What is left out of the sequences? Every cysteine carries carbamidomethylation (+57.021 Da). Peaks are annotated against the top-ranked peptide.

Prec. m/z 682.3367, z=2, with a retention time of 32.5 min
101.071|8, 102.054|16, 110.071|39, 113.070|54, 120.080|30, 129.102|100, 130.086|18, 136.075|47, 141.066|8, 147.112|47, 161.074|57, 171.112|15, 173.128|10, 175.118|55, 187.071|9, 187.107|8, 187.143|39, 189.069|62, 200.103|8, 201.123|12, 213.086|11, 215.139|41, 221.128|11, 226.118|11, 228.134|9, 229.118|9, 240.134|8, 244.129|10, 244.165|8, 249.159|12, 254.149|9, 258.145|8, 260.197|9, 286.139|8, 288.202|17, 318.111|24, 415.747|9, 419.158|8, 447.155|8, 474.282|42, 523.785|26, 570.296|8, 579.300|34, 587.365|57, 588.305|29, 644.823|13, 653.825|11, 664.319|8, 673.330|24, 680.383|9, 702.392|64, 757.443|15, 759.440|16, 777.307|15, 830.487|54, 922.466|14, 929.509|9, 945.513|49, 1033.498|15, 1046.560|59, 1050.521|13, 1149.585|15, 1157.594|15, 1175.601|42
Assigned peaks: y_1 +R = 175.118, y_2 +I = 288.202, y_3 +W = 474.282, y_4 +I = 587.365, y_5 +D = 702.392, y_6 +K = 830.487, y_6++ = 415.747, y_7 +D = 945.513, y_8 +T = 1046.560, y_8++ = 523.785, y_9 +E = 1175.601, y_9++ = 588.305, y_10++ +M = 653.825, b_2 +GM = 189.069, b_3 +E = 318.111, b_4 +T = 419.158, b_7 +DKD = 777.307, y_9-H2O = 1157.594, y_9-H2O++ = 579.300, y_10-H2O++ = 644.823, a_2 = 161.074, precursor-H2O++ = 673.330, internal DI-CO = 201.123, internal DI = 229.118, internal DK = 244.129, E immonium = 102.054
Proposed peptides:
#1 GMETDKDIWIR (99%)
Modifications: none
Precursor mass error: -1.0 ppm
Matched intensity: 53%
Order not shown by the fragments: none

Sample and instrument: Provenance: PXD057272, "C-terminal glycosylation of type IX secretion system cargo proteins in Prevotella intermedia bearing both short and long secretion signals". Organism: Prevotella intermedia ATCC 25611 = DSM 20706. Conditions of this sample: strain: ATCC 25611; medium: brain-heart infusion and tryptic soy broth with hemin, vitamin K and cysteine; time: 24 h growth. For digestion, trypsin was used. Acquisition was done on Orbitrap Fusion Lumos.